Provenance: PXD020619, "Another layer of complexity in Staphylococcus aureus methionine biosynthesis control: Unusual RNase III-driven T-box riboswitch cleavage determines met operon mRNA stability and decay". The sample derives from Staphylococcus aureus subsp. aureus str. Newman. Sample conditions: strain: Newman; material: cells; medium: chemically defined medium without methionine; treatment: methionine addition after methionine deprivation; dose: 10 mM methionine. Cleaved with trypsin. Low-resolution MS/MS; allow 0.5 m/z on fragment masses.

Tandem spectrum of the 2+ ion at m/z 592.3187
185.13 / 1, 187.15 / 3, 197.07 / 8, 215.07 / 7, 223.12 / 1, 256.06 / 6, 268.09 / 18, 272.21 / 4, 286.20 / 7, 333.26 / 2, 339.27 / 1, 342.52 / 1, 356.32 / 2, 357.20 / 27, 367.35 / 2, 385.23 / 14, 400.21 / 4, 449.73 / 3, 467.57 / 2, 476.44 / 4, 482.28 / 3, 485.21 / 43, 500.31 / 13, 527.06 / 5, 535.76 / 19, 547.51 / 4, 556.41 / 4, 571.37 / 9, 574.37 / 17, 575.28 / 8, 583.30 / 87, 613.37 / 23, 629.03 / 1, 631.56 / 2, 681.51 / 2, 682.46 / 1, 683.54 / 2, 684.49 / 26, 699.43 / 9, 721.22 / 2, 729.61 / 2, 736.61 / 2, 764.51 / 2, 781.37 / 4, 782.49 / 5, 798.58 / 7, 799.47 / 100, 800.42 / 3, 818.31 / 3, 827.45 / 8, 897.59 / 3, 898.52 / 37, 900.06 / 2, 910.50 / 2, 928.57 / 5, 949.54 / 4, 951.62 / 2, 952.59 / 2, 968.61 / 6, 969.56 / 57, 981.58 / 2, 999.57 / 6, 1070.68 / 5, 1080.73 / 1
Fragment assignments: [(185.13, "y1"), (187.15, "a2"), (197.07, "b2-H2O"), (215.07, "b2"), (256.06, "y2"), (268.09, "b3-H2O"), (286.20, "b3"), (357.20, "y3"), (367.35, "b4-H2O"), (385.23, "b4"), (400.21, "y7^2"), (449.73, "y8^2"), (482.28, "b5-H2O"), (485.21, "y4 or y9^2"), (500.31, "b5"), (535.76, "y10^2"), (571.37, "b6"), (583.30, "parent-H2O^2"), (613.37, "y5"), (684.49, "y6"), (699.43, "b7"), (781.37, "y7-H2O"), (782.49, "y7-NH3"), (799.47, "y7"), (800.42, "y7 isotope"), (827.45, "b8"), (898.52, "y8"), (910.50, "b9-H2O"), (928.57, "b9"), (952.59, "y9-NH3"), (969.56, "y9"), (981.58, "b10-H2O"), (999.57, "b10"), (1070.68, "y10")]
Likeliest peptide: ITAVDAQQTAR(+10)
Certainty: high
Modifications: a heavy SILAC label on R11
Intensity explained: 85%
Bonds covered: 10 of 10
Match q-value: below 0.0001
Residues the ladder does not order: none